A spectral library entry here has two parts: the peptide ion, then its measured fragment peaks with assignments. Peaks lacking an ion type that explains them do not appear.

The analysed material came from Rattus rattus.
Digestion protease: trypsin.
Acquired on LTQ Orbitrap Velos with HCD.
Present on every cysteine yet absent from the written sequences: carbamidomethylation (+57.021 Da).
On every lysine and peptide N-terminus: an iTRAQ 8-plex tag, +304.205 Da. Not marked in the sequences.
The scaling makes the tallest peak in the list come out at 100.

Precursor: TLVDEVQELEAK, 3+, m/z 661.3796
BEGIN PEAKS
> 101.071: 8.8 imm. Q
> 102.055: 15.3 imm. E
> 215.138: 7.3 int(EL-CO)
> 228.134: 7.1 int(VQ)
> 240.098: 7.5 int(QE-H2O)
> 243.134: 10.1 int(EL)
> 245.076: 18.2 int(DE)
> 258.108: 24.2 int(QE)
> 305.208: 7.0 intact tag
> 406.256: 12.7 b1
> 451.315: 41.2 y1
> 519.341: 30.7 b2
> 522.352: 51.1 y2
> 590.411: 7.1 a3
> 618.408: 35.2 b3
> 633.382: 10.0 y3-H2O
> 651.394: 29.4 y3
> 733.435: 43.5 b4
> 764.480: 16.7 y4
> 834.479: 8.1 a5
> 862.478: 100.0 b5
> 893.514: 7.3 y5
> 961.545: 35.4 b6
> 1089.612: 8.1 b7
> 1218.653: 7.5 b8
END PEAKS
Conf.: 0.99

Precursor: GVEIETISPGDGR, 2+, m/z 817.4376
BEGIN PEAKS
> 102.055: 9.2 imm. E
> 112.087: 10.2 imm. R-NH3
> 155.081: 9.2 int(PG)
> 157.097: 23.9 int(SP-CO)
> 158.092: 26.7 y1-NH3
> 175.119: 22.0 y1
> 185.092: 7.9 int(SP)
> 197.128: 8.9 int(TI-H2O)
> 215.112: 14.6 y2-NH3
> 215.138: 14.6 int(TI)
> 232.140: 100.0 y2
> 243.133: 12.0 int(EI)
> 270.108: 23.6 int(PGD)
> 327.129: 10.1 int(PGDG)
> 362.231: 64.2 b1
> 433.304: 18.0 a2
> 461.299: 18.8 b2
> 484.215: 8.9 y5-NH3
> 501.240: 9.7 y5
> 562.347: 6.1 a3
> 590.342: 25.9 b3
END PEAKS
Conf.: 0.99

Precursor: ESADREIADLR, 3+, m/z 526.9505
BEGIN PEAKS
> 102.055: 3.7 imm. E
> 112.087: 5.1 imm. R-NH3
> 157.108: 2.6 y1-H2O
> 158.092: 11.5 y1-NH3
> 175.119: 41.1 y1
> 271.177: 12.1 y2-NH3
> 288.203: 100.0 y2
> 432.229: 3.7 b5(2+)
> 434.252: 13.1 b1
> 474.270: 2.5 y4
> 496.749: 5.5 b6(2+)
> 503.274: 3.5 b2-H2O
> 521.284: 4.7 b2
> 553.293: 2.4 b7(2+)
> 587.353: 3.4 y5
> 646.325: 5.3 b9(2+)
> 707.349: 5.4 b4
> 716.394: 3.2 y6
> 975.463: 2.5 b6-NH3
END PEAKS
Conf.: 0.99

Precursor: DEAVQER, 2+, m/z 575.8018
BEGIN PEAKS
> 102.055: 15.6 imm. E
> 158.092: 39.2 y1-NH3
> 175.119: 100.0 y1
> 415.191: 16.0 y3-NH3
> 420.236: 68.1 b1
> 549.279: 57.2 b2
> 592.322: 15.9 a3
> 602.325: 34.8 y5
> 620.316: 68.8 b3
> 719.385: 14.2 b4
> 731.368: 63.5 y6
END PEAKS
Conf.: 0.99

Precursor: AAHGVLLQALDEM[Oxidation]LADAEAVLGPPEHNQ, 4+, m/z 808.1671
BEGIN PEAKS
> 110.071: 14.7 imm. H
> 187.071: 10.2 int(AD)
> 201.087: 17.0 int(AE)
> 245.078: 9.9 int(DE)
> 300.155: 20.0 int(ALD)
> 321.187: 14.8 b4(2+)
> 361.170: 10.2 y6(2+)
> 370.721: 49.2 b5(2+)
> 392.114: 20.5 int(DEM[Oxidation])
> 398.178: 25.5 y3
> 427.263: 49.8 b6(2+)
> 447.286: 13.7 b2
> 483.803: 27.5 b7(2+)
> 547.833: 58.8 b8(2+)
> 583.352: 100.0 b9(2+)
> 584.349: 29.4 b3
> 624.274: 19.0 y5
> 639.889: 25.2 b10(2+)
> 640.394: 30.7 b10(2+)+i
> 697.407: 63.6 b11(2+)
> 721.327: 77.8 y6
> 740.430: 14.7 b5
> 761.933: 54.5 b12(2+)
> 762.427: 64.0 b12(2+)+i
> 778.346: 55.4 y7
> 835.445: 44.5 b13(2+)
> 835.943: 57.9 b13(2+)+i
> 853.513: 15.9 b6
> 891.425: 15.3 y8
> 966.602: 20.5 b7
> 1094.665: 12.2 b8
END PEAKS
Conf.: 0.99

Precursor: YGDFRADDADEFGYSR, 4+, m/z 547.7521
BEGIN PEAKS
> 102.055: 18.0 imm. E
> 136.075: 31.1 imm. Y
> 158.092: 7.6 y1-NH3
> 175.119: 14.1 y1
> 245.124: 11.0 y2-NH3
> 262.150: 13.2 y2
> 305.209: 7.8 intact tag
> 425.214: 10.5 y3
> 440.276: 4.5 a1
> 468.272: 12.3 b1
> 482.234: 70.0 y4
> 490.237: 5.1 int(DFRA)
> 565.280: 11.7 b7(2+)
> 622.792: 40.1 b8(2+)
> 629.302: 39.3 y5
> 640.320: 29.0 b3
> 658.309: 6.1 b9(2+)
> 715.824: 51.0 b10(2+)
> 758.348: 6.8 y6
> 780.346: 100.0 b11(2+)
> 882.400: 4.4 b13(2+)
> 882.886: 4.8 b13(2+)+i
END PEAKS
Conf.: 0.99